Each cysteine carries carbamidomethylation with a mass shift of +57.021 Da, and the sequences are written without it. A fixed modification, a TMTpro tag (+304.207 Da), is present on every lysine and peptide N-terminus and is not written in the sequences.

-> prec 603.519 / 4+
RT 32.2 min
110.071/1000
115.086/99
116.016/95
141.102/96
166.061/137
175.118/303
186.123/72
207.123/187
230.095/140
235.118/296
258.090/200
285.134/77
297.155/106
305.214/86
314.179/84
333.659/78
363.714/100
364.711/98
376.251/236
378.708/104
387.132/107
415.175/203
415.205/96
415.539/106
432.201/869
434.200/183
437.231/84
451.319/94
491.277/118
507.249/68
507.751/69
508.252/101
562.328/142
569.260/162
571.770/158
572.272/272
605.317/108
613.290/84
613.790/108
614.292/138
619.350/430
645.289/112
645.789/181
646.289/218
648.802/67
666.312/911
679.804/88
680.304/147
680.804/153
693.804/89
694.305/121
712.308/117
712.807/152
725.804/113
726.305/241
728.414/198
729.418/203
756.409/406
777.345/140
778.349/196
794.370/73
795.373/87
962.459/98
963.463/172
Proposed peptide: AWGHPCEM(ox)CPAQPHPCR [99%]
Modifications: oxidation on M8; Bond coverage: 13 of 16; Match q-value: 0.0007; Organism: Homo sapiens
Interpreted peaks:
110.071/1000 imm. H
115.086/99 ?
116.016/95 ?
141.102/96 ?
166.061/137 ?
175.118/303 y1
186.123/72 ?
207.123/187 internal HP-CO
230.095/140 internal PC-CO
235.118/296 internal HP
258.090/200 internal PC
285.134/77 y4^2
297.155/106 internal PAQ
305.214/86 tag ion
314.179/84 ?
333.659/78 y5^2
363.714/100 ?
364.711/98 ?
376.251/236 b1
378.708/104 b4^2
387.132/107 internal PCE
415.175/203 y3-NH3
415.205/96 ?
415.539/106 ?
432.201/869 y3
434.200/183 ?
437.231/84 ?
451.319/94 ?
491.277/118 ?
507.249/68 b6^2
507.751/69 b6^2 M+1
508.252/101 ?
562.328/142 b2
569.260/162 y4
571.770/158 b7^2
572.272/272 ?
605.317/108 ?
613.290/84 ?
613.790/108 ?
614.292/138 ?
619.350/430 b3
645.289/112 b8^2
645.789/181 ?
646.289/218 ?
648.802/67 ?
666.312/911 y5
679.804/88 ?
680.304/147 ?
680.804/153 ?
693.804/89 ?
694.305/121 ?
712.308/117 ?
712.807/152 ?
725.804/113 ?
726.305/241 ?
728.414/198 a4
729.418/203 ?
756.409/406 b4
777.345/140 y6-NH3
778.349/196 ?
794.370/73 y6
795.373/87 ?
962.459/98 y8
963.463/172 ?

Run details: Biological source: Homo sapiens. Digest: trypsin. Measured on Orbitrap Exploris 480 (HCD).